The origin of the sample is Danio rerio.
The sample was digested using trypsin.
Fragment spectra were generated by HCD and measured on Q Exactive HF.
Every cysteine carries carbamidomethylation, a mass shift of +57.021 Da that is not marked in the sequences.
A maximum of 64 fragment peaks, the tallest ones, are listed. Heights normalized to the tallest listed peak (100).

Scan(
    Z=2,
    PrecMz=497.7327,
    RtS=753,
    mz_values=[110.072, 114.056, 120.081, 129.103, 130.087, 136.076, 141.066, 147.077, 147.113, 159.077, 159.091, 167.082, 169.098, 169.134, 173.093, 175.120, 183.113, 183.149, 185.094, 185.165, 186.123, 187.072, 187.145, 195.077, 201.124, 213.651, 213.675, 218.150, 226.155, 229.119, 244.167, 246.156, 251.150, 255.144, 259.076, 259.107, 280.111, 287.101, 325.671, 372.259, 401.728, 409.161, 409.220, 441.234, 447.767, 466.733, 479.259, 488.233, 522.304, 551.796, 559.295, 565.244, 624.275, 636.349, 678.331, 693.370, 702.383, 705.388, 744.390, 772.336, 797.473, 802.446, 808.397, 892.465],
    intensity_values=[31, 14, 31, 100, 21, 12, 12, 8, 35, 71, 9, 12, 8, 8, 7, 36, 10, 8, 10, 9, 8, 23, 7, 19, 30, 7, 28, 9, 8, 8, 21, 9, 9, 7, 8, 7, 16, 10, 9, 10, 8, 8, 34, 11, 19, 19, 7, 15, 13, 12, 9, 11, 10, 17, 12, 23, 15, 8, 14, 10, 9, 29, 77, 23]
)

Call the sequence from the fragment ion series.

Precursor record: m/z 497.7327 | charge 2+ | neutral mass 993.451 Da.

The y ladder begins at 19.018 (water plus a proton) and is read from the C-terminus:
y1 175.120: +156.102 = R
y2 246.156: +71.036 = A
y3 409.220: +163.064 = Y
y4 522.304: +113.084 = L/I
y5 636.349: +114.045 = N
y6 693.370: +57.021 = G
y7 808.397: +115.027 = D
From the end of the y ladder to the whole peptide (MH+): 186.06 = a gap that may be W, or A + D, or E + G (this step gives no order)

Combined: (186.06 Da)DGNLYAR. These steps give only the mass of each gap. I and L are not distinguished.

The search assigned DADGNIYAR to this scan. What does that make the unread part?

DA accounts for the 186.06 gap (calc. 186.064).
The whole peptide comes to 993.452 Da, against 993.451 measured.

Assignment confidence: 99%
Marked peaks: 136.08 imm(Y); 159.08 a2; 175.12 y1; 187.07 b2; 246.16 y2; 287.10 internal-DGN; 409.22 y3; 522.30 y4; 636.35 y5; 693.37 y6; 808.40 y7